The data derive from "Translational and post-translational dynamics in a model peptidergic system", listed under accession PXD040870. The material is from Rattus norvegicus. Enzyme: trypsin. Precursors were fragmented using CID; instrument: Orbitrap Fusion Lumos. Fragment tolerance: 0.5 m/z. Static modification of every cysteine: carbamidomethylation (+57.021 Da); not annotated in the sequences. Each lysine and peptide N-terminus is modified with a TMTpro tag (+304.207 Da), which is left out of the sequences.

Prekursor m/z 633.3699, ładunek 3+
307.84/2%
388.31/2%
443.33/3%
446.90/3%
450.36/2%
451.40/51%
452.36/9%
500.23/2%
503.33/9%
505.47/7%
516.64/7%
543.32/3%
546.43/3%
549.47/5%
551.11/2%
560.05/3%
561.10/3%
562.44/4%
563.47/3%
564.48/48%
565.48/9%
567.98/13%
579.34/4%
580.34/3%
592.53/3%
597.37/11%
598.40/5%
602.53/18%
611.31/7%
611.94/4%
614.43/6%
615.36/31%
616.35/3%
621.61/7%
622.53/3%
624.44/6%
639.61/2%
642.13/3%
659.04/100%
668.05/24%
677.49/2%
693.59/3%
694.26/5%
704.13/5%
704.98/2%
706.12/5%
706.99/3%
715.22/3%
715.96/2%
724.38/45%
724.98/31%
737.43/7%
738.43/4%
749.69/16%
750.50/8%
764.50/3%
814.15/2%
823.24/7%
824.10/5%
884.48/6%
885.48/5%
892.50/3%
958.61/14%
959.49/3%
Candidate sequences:
1. GCLEAGLESLLK, probability 0.99
Mods: only the fixed ones; Formula: C71[13C]14H146N16[15N]4O25S; Monoisotopic mass: 1897.0840 Da; Mass error: +2.0 ppm; Bond coverage: 5 of 11; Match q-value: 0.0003; Protein match: F-box protein 41 (Fbxo41, A0A0G2K9A9); Protein's organism: Rattus norvegicus; Order not fixed by the main ion series: G1-G6, E8-S9
Assigned peaks: y1 +K at 451.40, y2 +L at 564.48, y3 +L at 677.49, b6 at 892.50, b7++ +L at 503.33, b10++ +ESL at 668.05, b11++ +L at 724.38, b9-H2O++ at 602.53, b10-H2O++ at 659.04, y8++ or b8++ at 567.98, y1 13C at 452.36, y2 13C at 565.48